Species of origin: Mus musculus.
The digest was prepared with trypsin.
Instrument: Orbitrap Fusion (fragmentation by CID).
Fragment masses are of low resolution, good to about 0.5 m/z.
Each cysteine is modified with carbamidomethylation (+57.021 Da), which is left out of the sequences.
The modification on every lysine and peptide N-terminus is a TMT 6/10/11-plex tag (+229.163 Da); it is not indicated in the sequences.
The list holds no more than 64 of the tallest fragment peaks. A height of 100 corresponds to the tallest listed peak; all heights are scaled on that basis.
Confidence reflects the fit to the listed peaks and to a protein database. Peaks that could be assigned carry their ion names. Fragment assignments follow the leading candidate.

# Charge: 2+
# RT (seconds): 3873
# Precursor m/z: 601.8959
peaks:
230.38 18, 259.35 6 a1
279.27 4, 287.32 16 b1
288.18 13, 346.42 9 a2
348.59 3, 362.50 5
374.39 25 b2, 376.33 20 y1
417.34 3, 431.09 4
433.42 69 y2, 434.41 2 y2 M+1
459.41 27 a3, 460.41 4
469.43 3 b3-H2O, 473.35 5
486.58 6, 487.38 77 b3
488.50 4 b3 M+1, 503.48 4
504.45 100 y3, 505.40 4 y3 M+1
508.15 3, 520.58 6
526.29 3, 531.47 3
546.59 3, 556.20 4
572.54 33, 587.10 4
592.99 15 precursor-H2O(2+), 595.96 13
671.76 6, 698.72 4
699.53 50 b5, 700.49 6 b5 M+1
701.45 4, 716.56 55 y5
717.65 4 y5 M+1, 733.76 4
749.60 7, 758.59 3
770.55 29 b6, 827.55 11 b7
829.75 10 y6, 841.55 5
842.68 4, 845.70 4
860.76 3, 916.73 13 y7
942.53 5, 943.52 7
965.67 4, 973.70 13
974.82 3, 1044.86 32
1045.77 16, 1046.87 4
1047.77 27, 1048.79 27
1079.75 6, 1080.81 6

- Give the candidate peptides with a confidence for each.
  GSILVAGK, near certain

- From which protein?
  Translation initiation factor IF-2, mitochondrial (Mtif2, Q91YJ5), residues 384 to 391.

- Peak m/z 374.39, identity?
  The peak at m/z 374.39 is the ion b2, which here means the first 2 residues (GS), charge 1+.

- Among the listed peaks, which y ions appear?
  y1, y2, y3, y5, y6 and y7.